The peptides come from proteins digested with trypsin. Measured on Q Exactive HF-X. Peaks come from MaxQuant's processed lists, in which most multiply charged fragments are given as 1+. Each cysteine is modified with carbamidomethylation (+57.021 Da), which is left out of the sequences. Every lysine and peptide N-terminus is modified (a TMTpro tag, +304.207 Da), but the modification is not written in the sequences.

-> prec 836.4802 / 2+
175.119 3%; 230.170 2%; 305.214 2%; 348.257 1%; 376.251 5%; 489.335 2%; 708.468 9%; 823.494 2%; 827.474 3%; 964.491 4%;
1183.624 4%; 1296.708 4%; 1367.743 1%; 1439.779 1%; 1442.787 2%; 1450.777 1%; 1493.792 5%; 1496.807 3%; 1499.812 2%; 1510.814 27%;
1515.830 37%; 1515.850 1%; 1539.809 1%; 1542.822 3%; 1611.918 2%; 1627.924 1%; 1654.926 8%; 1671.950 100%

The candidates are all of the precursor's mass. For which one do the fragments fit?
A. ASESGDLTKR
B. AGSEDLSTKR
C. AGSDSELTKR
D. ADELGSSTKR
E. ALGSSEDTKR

E (ALGSSEDTKR).

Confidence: 0.99
Peak assignments: 1671.95 [prec], 708.47 [y3], 376.25 [b1], 1296.71 [y9], 964.49 [b7], 1183.62 [y8], 827.47 [prec-H2O 2+], 175.12 [y1], 489.34 [b2], 305.21 [whole tag], 823.49 [y4], 348.26 [a1]